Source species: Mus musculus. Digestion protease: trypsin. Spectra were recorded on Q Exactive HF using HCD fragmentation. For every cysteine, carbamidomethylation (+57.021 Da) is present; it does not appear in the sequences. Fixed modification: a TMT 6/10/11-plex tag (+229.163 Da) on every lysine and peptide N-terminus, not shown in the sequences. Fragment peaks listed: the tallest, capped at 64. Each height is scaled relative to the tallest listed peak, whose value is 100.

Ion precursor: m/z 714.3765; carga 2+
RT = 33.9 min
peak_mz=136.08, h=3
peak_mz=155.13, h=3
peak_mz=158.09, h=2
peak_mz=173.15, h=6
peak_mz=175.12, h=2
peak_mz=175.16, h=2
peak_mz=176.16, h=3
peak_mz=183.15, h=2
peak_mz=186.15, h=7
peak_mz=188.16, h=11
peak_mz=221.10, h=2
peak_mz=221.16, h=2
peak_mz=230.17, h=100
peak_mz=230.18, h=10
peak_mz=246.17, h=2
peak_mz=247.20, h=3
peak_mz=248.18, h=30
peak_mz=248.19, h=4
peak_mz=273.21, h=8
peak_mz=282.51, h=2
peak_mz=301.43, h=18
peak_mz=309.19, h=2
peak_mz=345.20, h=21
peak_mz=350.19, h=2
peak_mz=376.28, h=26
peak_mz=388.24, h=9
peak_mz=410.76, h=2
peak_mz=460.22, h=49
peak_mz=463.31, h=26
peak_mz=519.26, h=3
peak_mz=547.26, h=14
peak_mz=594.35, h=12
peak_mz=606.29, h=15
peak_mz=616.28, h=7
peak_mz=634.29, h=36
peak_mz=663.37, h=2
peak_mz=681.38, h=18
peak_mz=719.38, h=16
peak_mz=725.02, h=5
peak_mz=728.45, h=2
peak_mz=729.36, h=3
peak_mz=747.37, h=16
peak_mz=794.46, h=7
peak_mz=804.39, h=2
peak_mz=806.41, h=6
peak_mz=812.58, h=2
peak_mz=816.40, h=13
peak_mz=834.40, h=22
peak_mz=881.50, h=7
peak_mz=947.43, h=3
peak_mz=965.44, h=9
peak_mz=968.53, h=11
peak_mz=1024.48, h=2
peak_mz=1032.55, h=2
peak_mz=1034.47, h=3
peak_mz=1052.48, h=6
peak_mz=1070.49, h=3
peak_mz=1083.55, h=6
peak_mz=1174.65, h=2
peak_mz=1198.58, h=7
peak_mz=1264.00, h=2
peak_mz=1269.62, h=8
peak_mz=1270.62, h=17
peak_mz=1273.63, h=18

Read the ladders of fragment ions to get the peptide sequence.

The precursor sits at m/z 714.3765 with charge 2+, so the neutral mass is 1426.738 Da.

For the y series, read from the C-terminus and start from water plus a proton (19.018):
y1 376.28: +357.26 = K(+229.16)
y2 463.31: +87.03 = S
y3 594.35: +131.04 = M
y4 681.38: +87.03 = S
y5 794.46: +113.08 = L/I
y6 881.50: +87.04 = S
y7 968.53: +87.03 = S
y8 1083.55: +115.02 = D
Last y ion to MH+: 344.20 = D with the terminal +229.16

b series from the N-terminal end, starting value H+ (1.007):
b1 345.20: +344.19 = D with the terminal +229.16
b2 460.22: +115.02 = D
b3 547.26: +87.04 = S
b4 634.29: +87.03 = S
b5 747.37: +113.08 = L/I
b6 834.40: +87.03 = S
b7 965.44: +131.04 = M
b8 1052.48: +87.04 = S
Delta (MH+ - H2O - last b): 357.26 = K(+229.16)

Matched peptide: DDSSLSMSK. Calculated mass: 1426.738 Da. The ladders do not distinguish L from I.

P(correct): 99%
Peak identities: 230.17 is intact tag | 345.20 is b1 | 376.28 is y1 | 460.22 is b2 | 463.31 is y2 | 519.26 is a3 | 547.26 is b3 | 594.35 is y3 | 606.29 is a4 | 616.28 is b4-18 | 634.29 is b4 | 663.37 is y4-18 | 681.38 is y4 | 719.38 is a5 | 729.36 is b5-18 | 747.37 is b5 | 794.46 is y5 | 806.41 is a6 | 816.40 is b6-18 | 834.40 is b6 | 881.50 is y6 | 947.43 is b7-18 | 965.44 is b7 | 968.53 is y7 | 1024.48 is a8 | 1034.47 is b8-18 | 1052.48 is b8 | 1083.55 is y8